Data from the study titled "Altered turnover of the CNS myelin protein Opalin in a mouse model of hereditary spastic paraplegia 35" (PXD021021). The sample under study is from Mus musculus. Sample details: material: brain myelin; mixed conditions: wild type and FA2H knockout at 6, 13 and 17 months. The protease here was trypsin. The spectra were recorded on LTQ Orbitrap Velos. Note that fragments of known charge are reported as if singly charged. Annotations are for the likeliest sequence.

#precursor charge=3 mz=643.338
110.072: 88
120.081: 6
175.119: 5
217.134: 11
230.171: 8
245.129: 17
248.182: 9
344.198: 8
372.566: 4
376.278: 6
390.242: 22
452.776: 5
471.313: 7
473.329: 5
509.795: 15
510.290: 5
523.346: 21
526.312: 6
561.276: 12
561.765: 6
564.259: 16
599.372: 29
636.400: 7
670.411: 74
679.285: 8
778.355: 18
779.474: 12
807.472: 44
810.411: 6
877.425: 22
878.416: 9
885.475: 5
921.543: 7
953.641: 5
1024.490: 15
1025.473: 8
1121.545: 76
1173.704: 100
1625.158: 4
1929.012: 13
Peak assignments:
ion	m/z
H immonium	110.07
F immonium	120.08
y1	175.12
PF-CO internal	217.13
intact tag	230.17
PF internal	245.13
PFV internal	344.20
b3	471.31
y9^2	561.28
y4	564.26
b4	599.37
b5	670.41
y5	679.29
y6	778.36
a6	779.47
b6	807.47
y7	877.43
y8	1024.49
y9	1121.55
Candidate sequences:
1. (+229.16)-LGAQAHPFVVDC(+71.04)SQR, probability 99%
PTMs: a TMT 6/10/11-plex tag on the N-terminus and propionamide on C12; Theoretical neutral mass: 1926.9937 Da; Bond coverage: 10 of 14; From protein: Estradiol 17-beta-dehydrogenase 11 (Hsd17b11, Q9EQ06); Residues: 83-97; Taxon: Mus musculus; Residues whose order the peaks leave open: L1-A3, C12-Q14